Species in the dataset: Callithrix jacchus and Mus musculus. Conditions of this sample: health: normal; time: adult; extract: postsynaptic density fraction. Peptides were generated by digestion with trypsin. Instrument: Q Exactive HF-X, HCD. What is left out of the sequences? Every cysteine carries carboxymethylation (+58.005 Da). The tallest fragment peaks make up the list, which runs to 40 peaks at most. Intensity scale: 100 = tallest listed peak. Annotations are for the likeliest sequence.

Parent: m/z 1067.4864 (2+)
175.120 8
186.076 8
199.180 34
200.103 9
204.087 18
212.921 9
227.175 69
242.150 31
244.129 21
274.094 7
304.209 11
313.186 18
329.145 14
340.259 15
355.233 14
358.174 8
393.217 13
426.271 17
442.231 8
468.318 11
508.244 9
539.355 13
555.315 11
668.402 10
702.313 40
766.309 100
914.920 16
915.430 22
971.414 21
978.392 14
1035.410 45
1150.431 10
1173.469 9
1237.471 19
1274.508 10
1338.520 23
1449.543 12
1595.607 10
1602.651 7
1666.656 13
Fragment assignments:
ion	m/z
y3 +M(ox)VK	393.217
y4 +D	508.244
y6 +PC	766.309
y8 +PD	978.392
y9 +G	1035.410
y10 +D	1150.431
y11 +S	1237.471
y12 +T	1338.520
y14 +EQ	1595.607
y15 +A	1666.656
b2 +LL	227.175
b3 +I	340.259
b4 +Q	468.318
b5 +A	539.355
b6 +E	668.402
y6-CH4SO	702.313
y9-CH4SO	971.414
y11-CH4SO	1173.469
y13-NH3	1449.543
y15-CH4SO	1602.651
a2	199.180
int. QA	200.103
int. IQ	242.150
int. IQA	313.186
int. QAE	329.145
int. LIQ	355.233
int. LIQA	426.271
int. IQAE	442.231
First choice: LLIQAEQTSDGPDPCDM(ox)VK 0.99
Precursor error: -1.1 ppm
Bond coverage: 13 of 18
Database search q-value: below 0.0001
Protein match: Calcium voltage-gated channel auxiliary subunit alpha2delta 1 (CACNA2D1, A0A8J8XG50)
Protein positions: 998-1016
Species: Callithrix jacchus
Precursor neutral mass: 2132.958 Da
Order taken from the database: P12-D13, P14-C15, M17-K19